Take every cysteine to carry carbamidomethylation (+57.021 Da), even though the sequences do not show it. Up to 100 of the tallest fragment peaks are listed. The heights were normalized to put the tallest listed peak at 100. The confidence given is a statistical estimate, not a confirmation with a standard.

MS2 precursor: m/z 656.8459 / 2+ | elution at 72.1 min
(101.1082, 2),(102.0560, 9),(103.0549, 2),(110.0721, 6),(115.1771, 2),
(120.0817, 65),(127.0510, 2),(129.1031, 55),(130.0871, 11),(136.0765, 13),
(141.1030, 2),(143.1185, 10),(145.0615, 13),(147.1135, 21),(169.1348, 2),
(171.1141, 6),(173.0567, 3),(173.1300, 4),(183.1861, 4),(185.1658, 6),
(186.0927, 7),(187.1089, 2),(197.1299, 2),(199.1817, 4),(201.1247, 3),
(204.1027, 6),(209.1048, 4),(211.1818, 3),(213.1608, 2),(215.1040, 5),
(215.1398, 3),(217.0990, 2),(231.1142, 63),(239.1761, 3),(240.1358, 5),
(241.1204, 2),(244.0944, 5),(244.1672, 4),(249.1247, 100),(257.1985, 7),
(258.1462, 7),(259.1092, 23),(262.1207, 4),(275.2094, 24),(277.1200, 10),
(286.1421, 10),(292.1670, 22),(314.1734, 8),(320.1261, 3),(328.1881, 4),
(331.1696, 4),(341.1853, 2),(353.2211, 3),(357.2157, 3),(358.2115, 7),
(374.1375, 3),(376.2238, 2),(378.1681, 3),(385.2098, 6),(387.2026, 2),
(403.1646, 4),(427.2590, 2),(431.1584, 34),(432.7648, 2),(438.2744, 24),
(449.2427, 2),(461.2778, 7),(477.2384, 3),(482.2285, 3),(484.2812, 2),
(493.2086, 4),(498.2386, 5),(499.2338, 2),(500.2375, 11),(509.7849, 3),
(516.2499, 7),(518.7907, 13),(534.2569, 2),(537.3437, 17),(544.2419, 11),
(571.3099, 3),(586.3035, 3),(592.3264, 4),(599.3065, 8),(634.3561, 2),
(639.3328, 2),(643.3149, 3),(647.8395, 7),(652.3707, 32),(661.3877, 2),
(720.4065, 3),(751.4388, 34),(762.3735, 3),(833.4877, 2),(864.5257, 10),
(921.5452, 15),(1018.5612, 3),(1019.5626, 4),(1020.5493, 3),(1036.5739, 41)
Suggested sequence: EFN(+0.98)GLVDVYKK
Match confidence: 0.99
Mods: deamidation on N3
Elemental formula: C61H93N13O19
Theoretical neutral mass: 1311.6711 Da
Precursor mass error: +4.7 ppm
Intensity explained: 75%
Organism: Candida albicans
Measured neutral mass: 1311.677 Da
Residues whose order the peaks leave open: none
Marked peaks: 101.1082 -> Imm-K | 102.0560 -> a1 | 120.0817 -> Imm-F | 129.1031 -> y1-18 | 130.0871 -> y1-17 | 136.0765 -> Imm-Y | 143.1185 -> GL-28 internal | 145.0615 -> N(+0.98)G-28 internal | 147.1135 -> y1 | 171.1141 -> GL internal | 173.0567 -> N(+0.98)G internal | 185.1658 -> LV-28 internal | 187.1089 -> VD-28 internal | 213.1608 -> LV internal | 215.1040 -> VD internal | 249.1247 -> a2 | 257.1985 -> y2-18 | 259.1092 -> b2-18 | 275.2094 -> y2 | 277.1200 -> b2 | 286.1421 -> N(+0.98)GL internal | 292.1670 -> YK internal | 314.1734 -> VDV internal | 320.1261 -> FN(+0.98)G internal | 328.1881 -> LVD internal | 374.1375 -> b3-18 | 376.2238 -> y6(2+) | 378.1681 -> DVY internal | 385.2098 -> N(+0.98)GLV internal | 427.2590 -> LVDV internal | 431.1584 -> b4-18 | 432.7648 -> y7(2+) | 438.2744 -> y3 | 461.2778 -> y8(2+) | 477.2384 -> VDVY internal | 509.7849 -> y9-18(2+) | 518.7907 -> y9(2+) | 537.3437 -> y4 | 544.2419 -> b5-18 | 592.3264 -> y10(2+) | 634.3561 -> y5-18 | 643.3149 -> b6-18 | 647.8395 -> prec-18(2+) | 652.3707 -> y5 | 751.4388 -> y6 | 864.5257 -> y7 | 921.5452 -> y8 | 1018.5612 -> y9-18 | 1036.5739 -> y9

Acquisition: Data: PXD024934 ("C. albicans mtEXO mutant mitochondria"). Organism(s): Candida albicans. Recorded for this sample: material: isolated mitochondria; extract: FASP trypsin digest. Peptides were generated by digestion with trypsin. The peptide ions were fragmented by HCD; the mass spectrometer was LTQ Orbitrap Elite.